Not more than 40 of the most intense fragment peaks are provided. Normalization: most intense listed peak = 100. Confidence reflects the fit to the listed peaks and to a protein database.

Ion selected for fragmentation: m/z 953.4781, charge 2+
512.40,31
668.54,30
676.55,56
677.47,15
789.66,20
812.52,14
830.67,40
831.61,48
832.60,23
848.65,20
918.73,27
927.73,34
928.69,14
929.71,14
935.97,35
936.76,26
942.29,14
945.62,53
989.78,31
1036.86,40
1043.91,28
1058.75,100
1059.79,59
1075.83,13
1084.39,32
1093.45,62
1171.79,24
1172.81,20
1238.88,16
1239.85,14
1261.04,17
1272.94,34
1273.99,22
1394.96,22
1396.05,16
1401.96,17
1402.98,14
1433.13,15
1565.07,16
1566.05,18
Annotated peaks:
512.40 y4
668.54 y6 +GV
831.61 y7 +Y
945.62 y8 +N
1058.75 y9 +L
1171.79 y10 +I
1272.94 y11 +T
1401.96 y12 +E
1565.07 y13 +Y
848.65 b7
1075.83 b9 +LN
1238.88 b10 +Y
1394.96 b12 +GV
830.67 b7-H2O
832.60 y7 isotope
1059.79 y9 isotope
1172.81 y10 isotope
1239.85 b10 isotope
1273.99 y11 isotope
1396.05 b12 isotope
1402.98 y12 isotope
1566.05 y13 isotope
Top hit: ELVYETILNYGVSYDK - secure, 99%
Elemental formula: C88H132N18O29
Backbone bonds with an ion: 9 of 15
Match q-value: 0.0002
Observed mass: 1904.942 Da

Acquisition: The specimen is from Selaginella moellendorffii. The sample: run type: fraction series; material: green tissue; extract: native protein extract, size exclusion chromatography; fraction: SEC fraction 04. Digested with trypsin. The data come from Orbitrap Fusion Lumos. Fragment m/z values are accurate only to about 0.5.